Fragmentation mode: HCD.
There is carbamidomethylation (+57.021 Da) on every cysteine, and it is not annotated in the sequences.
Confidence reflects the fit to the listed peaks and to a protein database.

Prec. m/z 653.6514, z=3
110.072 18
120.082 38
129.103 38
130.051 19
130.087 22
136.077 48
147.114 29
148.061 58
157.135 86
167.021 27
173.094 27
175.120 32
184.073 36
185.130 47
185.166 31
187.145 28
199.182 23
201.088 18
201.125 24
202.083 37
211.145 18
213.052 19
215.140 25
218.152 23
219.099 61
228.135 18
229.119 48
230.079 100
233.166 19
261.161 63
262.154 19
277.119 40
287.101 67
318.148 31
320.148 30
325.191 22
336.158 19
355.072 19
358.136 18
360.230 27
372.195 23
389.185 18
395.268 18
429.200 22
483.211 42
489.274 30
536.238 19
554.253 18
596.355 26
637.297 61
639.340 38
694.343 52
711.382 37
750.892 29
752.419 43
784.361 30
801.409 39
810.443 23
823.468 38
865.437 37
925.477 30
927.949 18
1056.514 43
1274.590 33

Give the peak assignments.
y1 147.11
y2 218.15
y5 596.36
y6 711.38
y7 810.44
y8 925.48
y9 1056.51
y11 1274.59
y12^2 694.34
y13^2 750.89
y14^2 801.41
y16^2 865.44
b2 230.08
b3 287.10
b4 358.14
y1-18 129.10
y1-17 130.09
y2-17 201.13
b2-17 213.05
b6-18 554.25
a2 202.08
imm. H 110.07

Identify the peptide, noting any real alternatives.
1. NDGATILSMMDVDHQIAK, firm, 99%

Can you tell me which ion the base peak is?
The peak at m/z 230.079 is b2: the first 2 residues (ND), charge 1+.

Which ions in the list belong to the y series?
y1, y2, y5, y6, y7, y8, y9, y11, y12, y13, y14 and y16.

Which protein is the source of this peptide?
T-complex protein 1 subunit epsilon (CCT5, P48643), residues 72 to 89.

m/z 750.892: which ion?
The signal at m/z 750.892 corresponds to y13^2, namely the last 13 residues (ILSMMDVDHQIAK), charge 2+.